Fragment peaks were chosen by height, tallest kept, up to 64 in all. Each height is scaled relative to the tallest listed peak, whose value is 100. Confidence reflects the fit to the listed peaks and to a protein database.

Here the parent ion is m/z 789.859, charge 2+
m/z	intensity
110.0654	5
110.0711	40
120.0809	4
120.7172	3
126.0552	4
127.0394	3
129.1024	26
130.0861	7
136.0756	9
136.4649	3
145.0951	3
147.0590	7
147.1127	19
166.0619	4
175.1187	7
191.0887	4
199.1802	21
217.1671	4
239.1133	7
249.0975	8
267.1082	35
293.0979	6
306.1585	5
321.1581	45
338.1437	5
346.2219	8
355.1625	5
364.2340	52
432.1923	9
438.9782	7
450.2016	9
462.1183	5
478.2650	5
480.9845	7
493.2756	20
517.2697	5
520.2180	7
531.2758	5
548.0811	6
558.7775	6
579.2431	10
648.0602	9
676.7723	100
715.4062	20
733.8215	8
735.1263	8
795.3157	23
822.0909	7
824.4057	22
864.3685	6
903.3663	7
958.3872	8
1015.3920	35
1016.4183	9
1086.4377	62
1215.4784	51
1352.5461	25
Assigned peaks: 147.1127 y1, 321.1581 y2, 450.2016 y3, 579.2431 y4, 795.3157 y6, 958.3872 y7, 1015.3920 y8, 1086.4377 y9, 1215.4784 y10, 1352.5461 y11, 676.7723 y11^2+, 364.2340 b3, 493.2756 b4, 129.1024 y1-18, 130.0861 y1-17, 432.1923 y3-18, 346.2219 b3-18, 199.1802 a2, 239.1133 internal HE-28, 249.0975 internal HE-18, 267.1082 internal HE, 338.1437 internal HEA, 110.0711 imm H, 136.0756 imm Y
Possible identities:
1. IIHEAGYSEEEC[Propionamide]K | 99%
Modifications: propionamide on C12
Chemical formula: C67H103N17O25S
Explained intensity: 75%
Observed mass: 1577.703 Da

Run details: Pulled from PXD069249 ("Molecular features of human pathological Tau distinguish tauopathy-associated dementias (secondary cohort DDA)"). Sample: Homo sapiens. Sample details: material: brain tissue, Brodmann area 39; extract: sarkosyl-insoluble fraction; clinical group: Pick's disease. Digestion: trypsin. Data were collected with HCD fragmentation on Q Exactive HF.